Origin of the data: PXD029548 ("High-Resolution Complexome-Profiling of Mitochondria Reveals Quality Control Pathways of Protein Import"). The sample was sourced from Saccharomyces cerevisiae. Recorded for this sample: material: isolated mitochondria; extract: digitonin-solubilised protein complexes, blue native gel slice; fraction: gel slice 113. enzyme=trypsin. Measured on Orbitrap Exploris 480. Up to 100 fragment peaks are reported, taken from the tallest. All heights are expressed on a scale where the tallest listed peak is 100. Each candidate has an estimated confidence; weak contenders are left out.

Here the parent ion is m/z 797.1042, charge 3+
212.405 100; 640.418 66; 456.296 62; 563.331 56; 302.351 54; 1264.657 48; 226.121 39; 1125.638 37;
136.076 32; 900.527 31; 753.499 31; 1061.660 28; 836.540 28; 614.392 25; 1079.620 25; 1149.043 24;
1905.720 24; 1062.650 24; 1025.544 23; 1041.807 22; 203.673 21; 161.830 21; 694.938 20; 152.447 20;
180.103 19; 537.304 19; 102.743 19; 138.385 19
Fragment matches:
ion	m/z
y4	456.296
y6 +AL	640.418
y7 +L	753.499
y8 +M(ox)	900.527
y10 +PQ	1125.638
y10++	563.331
b11	1264.657
y8-CH4SO	836.540
int(PPKDV)	537.304
imm. Y	136.076
Sequence: (pyro)-QKPPKDVPEVYPQM(ox)LALPIAR
Chance of being right: 90%
Monoisotopic mass: 2388.2875 Da | Explained intensity: 44% | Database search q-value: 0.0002 | From protein: Lon protease homolog, mitochondrial (PIM1, P36775) | Position in protein: 169-189 | Observed mass: 2388.291 Da | Order not shown by the fragments: Q1-Y11, P12-Q13, A16-L17, P18-R21